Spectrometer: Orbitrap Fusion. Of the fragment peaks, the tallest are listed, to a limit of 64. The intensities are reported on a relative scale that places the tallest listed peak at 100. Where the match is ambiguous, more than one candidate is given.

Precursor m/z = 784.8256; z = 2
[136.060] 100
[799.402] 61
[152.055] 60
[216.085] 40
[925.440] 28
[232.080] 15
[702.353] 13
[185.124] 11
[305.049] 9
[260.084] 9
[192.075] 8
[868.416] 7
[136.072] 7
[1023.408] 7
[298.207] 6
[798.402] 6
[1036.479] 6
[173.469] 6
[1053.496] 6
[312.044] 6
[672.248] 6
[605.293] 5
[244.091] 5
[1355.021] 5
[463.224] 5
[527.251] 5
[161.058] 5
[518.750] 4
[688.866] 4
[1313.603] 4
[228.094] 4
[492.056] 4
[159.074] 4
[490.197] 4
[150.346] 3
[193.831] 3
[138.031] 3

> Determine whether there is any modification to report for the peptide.
Yes, the peptide is modified: phosphorylation on S8, carbamidomethylation on C11 and a heavy SILAC label on R14.

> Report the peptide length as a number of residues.
14 residues in total.

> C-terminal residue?
R (arginine).

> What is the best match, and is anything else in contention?
ASSGDQGS[Phospho]PPC[Carbamidomethyl]FLR[Label:13C(6)15N(4)]
How sure: 99%
Not ruled out: none

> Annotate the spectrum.
mz,ion
185.124,y1
298.207,y2
702.353,y5
799.402,y6
1023.408,y8
159.074,b2
868.416,y7-H3PO4
925.440,y8-H3PO4
463.224,y8-H3PO4++
1053.496,y9-H3PO4
527.251,y9-H3PO4++
228.094,b3-H2O
672.248,b8-H3PO4
260.084,int SGD

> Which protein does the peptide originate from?
Obscurin-like protein 1 (OBSL1, O75147), residues 3 to 16.

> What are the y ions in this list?
y1, y2, y5, y6 and y8.

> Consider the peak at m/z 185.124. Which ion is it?
m/z 185.124, ion y1, the last residue (R), charge 1+.

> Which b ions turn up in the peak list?
b2.